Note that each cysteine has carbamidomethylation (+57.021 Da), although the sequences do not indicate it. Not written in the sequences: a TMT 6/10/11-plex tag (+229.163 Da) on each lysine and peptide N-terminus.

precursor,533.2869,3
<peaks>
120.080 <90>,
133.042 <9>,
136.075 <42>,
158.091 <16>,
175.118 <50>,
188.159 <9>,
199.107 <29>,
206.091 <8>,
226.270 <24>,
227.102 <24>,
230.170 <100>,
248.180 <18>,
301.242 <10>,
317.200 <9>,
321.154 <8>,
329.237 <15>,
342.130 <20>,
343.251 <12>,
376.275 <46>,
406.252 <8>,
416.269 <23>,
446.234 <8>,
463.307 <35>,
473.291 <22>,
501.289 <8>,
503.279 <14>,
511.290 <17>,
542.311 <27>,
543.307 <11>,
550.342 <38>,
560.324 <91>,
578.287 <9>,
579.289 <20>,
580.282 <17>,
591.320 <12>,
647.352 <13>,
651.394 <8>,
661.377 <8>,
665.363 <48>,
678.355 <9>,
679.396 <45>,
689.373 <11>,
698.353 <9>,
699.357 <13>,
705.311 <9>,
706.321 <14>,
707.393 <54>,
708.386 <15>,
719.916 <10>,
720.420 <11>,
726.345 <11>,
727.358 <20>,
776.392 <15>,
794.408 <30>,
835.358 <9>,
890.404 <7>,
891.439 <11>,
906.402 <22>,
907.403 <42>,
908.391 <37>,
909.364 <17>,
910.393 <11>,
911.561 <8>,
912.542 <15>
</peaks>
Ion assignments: y1 +K = 376.275, y2 +S = 463.307, y3 +S = 550.342, y4 +D = 665.363, y5 +E = 794.408, y6^2 +P = 446.234, b1 +V = 329.237, b2 +S = 416.269, b3 +G = 473.291, b4 +S = 560.324, b5 +F = 707.393, y4-18 = 647.352, y5-18 = 776.392, b4-18 = 542.311, a1 = 301.242, a5 = 679.396, int(PE-28) = 199.107, int(PE) = 227.102, int(PED) = 342.130, immonium F = 120.080, cleaved tag = 230.170
Best match: VSGSFPEDSSK - secure, 99%
Modifications: only the fixed ones | Formula: C64[13C]8H114N14[15N]2O24 | Monoisotopic mass: 1596.8401 Da | Intensity explained: 55% | Bond coverage: 10 of 10 | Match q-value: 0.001 | Measured neutral mass: 1596.839 Da

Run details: Sample source (organism): Homo sapiens. Recorded for this sample: strain: SaOS-2; material: osteosarcoma cells; tmt mix: MST4 overexpression and empty vector control, three replicates each. The digest was prepared with trypsin. Data were collected with HCD fragmentation on Orbitrap Fusion.